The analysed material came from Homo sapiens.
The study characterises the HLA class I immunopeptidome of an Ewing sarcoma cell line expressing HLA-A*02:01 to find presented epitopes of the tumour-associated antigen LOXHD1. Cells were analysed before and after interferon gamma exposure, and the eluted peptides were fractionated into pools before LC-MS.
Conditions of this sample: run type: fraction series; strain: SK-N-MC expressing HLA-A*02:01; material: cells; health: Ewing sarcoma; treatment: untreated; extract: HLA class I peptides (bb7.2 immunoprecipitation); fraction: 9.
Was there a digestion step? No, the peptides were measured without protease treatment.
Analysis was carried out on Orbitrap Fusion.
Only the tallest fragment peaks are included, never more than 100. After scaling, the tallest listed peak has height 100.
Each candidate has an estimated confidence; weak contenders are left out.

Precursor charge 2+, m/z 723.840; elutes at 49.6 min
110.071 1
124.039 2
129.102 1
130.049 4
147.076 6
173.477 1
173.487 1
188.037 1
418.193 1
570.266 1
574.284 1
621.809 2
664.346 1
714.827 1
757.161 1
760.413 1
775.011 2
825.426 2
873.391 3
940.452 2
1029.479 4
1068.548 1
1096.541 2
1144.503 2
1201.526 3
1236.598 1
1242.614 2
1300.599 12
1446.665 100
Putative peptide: GM(ox)PTSHFVGVDGVQ
Est. probability: 90%
Modified residues: oxidation on M2; Formula: C62H95N17O21S; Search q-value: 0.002; Protein: Protocadherin gamma-A11 (PCDHGA11, Q9Y5H2); Residues: 735-748; Precursor neutral mass: 1445.665 Da; Residues whose order the peaks leave open: G1-M2, P3-V8, G9-V10
Annotation: 110.071 imm(H) | 130.049 y1-NH3 | 147.076 y1 | 418.193 y4 | 570.266 PTSHF internal | 574.284 y6 | 621.809 y12++ | 714.827 prec-H2O++ | 873.391 b8 | 940.452 y9-NH3 | 1029.479 b10 | 1144.503 b11 | 1201.526 b12 | 1236.598 b13-CH4SO | 1242.614 y12 | 1300.599 b13 | 1446.665 prec